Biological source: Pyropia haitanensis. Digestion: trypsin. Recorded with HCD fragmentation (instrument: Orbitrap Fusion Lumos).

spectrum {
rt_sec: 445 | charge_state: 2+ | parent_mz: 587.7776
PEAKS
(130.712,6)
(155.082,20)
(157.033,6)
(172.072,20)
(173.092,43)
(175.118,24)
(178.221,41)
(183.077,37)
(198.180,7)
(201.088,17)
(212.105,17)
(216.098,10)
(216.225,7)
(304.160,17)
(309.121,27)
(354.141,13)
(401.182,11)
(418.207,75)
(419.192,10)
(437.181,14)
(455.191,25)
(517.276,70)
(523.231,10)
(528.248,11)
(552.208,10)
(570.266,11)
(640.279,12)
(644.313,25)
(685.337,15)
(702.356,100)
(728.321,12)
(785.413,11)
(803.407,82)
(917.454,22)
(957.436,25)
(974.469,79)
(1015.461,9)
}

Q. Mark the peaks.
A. {"y6": 702.356, "y7": 803.407, "y9": 974.469, "y3": 418.207, "y4": 517.276, "a2": 173.092, "b2-H2O": 183.077, "b5-H2O": 455.191, "y9-NH3": 957.436, "y1": 175.118, "y8": 917.454, "internal GN": 172.072, "y2": 304.160, "b2": 201.088, "y6-NH3": 685.337, "b4-H2O": 354.141, "b7-H2O": 640.279, "y3-NH3": 401.182, "internal NT": 216.098}

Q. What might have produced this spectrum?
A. EAGNTNAVNER (0.99)

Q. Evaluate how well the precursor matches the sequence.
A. The error is +2.7 ppm relative to the theoretical m/z of 587.7760.

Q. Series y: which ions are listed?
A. y1, y2, y3, y4, y6, y7, y8 and y9.